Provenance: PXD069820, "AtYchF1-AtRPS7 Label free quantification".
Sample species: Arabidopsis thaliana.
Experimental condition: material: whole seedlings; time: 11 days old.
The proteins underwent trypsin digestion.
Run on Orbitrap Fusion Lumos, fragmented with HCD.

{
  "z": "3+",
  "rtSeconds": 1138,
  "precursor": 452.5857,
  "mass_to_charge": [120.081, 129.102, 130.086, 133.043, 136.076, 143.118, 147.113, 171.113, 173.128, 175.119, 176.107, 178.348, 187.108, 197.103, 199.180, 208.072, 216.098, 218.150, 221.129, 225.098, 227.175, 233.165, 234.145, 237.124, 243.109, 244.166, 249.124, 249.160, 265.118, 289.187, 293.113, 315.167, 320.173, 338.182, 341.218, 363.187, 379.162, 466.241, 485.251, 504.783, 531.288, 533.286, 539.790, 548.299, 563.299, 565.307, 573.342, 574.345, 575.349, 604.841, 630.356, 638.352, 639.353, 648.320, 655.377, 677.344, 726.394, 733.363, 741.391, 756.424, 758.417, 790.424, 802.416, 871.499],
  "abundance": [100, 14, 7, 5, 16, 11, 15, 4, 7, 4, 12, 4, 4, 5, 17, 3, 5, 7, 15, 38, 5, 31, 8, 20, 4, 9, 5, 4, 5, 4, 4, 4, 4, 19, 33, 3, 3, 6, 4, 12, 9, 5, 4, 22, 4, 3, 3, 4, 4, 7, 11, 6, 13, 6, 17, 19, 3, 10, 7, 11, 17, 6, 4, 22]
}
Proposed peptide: FISHIQVNQAAK, 0.99
Modifications: none
Molecular formula: C61H98N18O17
Observed mass: 1354.735 Da
Order not fixed by the main ion series: N8-Q9
Peak assignments: imm F = 120.081; y1-H2O = 129.102; y1-NH3 = 130.086; y1 = 147.113; internal SH-CO = 197.103; y2 = 218.150; internal SH = 225.098; a2 = 233.165; internal NQ = 243.109; y3 = 289.187; internal ISH-H2O = 320.173; internal ISH = 338.182; internal IQV = 341.218; internal SHIQ = 466.241; b4 = 485.251; y9++ = 504.783; y5 = 531.288; y10-NH3++ = 539.790; y10++ = 548.299; y11++ = 604.841; y6 = 630.356; b6 = 726.394; y7-NH3 = 741.391; y7 = 758.417; y8 = 871.499